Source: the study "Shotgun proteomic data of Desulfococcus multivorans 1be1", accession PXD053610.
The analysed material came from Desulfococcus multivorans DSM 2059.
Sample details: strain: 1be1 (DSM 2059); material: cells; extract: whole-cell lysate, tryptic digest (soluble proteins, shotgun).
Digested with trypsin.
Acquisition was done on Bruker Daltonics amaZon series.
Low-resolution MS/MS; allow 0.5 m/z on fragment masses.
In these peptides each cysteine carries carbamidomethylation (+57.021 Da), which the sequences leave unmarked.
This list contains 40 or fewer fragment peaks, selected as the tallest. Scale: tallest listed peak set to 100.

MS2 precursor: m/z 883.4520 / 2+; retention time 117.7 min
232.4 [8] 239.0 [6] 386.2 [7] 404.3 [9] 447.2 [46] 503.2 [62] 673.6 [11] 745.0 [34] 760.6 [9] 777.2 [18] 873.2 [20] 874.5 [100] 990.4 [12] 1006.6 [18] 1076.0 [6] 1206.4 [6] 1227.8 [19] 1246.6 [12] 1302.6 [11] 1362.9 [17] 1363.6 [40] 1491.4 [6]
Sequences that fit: {"IFDALDTDDSGLVEQK": 0.99}
PTMs: none
Formula: C76H120N18O30
Error: +27.0 ppm
Intensity explained: 73%
Source protein: EF-Hand domain protein (dsmv_2517, S7UZN7)
Taxon: Desulfococcus multivorans
Neutral mass: 1764.889 Da
Residues whose order the peaks leave open: I1-A4, D6-T7, G11-L12, Q15-K16
Annotated peaks:
y3-H2O 386.2
y3 404.3
b4 447.2
y4 503.2
y6 673.6
y7 760.6
b8-H2O 873.2
parent-H2O(2+) 874.5
y9 990.4
b9 1006.6
y11 1206.4
b12-NH3 1246.6
y12-NH3 1302.6
b13 1362.9
b14 1491.4